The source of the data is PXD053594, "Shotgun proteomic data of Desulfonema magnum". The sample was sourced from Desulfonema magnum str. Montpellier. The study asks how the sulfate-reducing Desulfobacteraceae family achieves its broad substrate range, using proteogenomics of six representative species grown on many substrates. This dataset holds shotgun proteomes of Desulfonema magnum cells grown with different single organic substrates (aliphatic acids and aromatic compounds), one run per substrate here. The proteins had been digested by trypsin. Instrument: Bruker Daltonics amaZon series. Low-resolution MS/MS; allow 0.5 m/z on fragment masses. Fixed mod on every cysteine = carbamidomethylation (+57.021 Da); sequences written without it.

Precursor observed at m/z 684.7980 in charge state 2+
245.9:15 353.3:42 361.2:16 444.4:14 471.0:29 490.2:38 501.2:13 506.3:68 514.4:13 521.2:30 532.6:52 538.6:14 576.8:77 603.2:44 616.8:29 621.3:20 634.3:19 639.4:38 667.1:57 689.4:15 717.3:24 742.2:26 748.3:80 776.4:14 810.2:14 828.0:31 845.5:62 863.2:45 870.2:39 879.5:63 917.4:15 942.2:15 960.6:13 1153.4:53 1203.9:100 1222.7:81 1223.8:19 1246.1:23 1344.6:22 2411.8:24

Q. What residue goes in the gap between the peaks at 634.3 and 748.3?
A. The gap amounts to 114.0; the matching residue is asparagine (N) at residue mass 114.0.

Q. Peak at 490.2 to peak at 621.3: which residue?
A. The match is methionine (M): gap 131.1, residue mass 131.0.

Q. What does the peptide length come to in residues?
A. 11 residues in total.

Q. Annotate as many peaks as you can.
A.
y4 506.3
y5 +Q 634.3
y6 +N 748.3
y7 +M 879.5
y9^2+ +CL 576.8
b4 490.2
b5 +M 621.3
b7 +NQ 863.2
b10 +PYV 1222.7
b5-18 603.2
b6-18 717.3
b10 isotope 1223.8

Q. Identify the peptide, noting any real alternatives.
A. ESCLMNQPYVK
Reliability: 0.99

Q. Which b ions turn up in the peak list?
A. b4, b5, b7 and b10.

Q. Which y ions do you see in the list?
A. y4, y5, y6, y7 and y9.

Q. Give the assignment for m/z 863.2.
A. That's b7 at m/z 863.2, in other words the first 7 residues (ESCLMNQ), charge 1+.

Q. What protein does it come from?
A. Elongation factor Ts (tsf, A0A975GPF6), residues 155 to 165.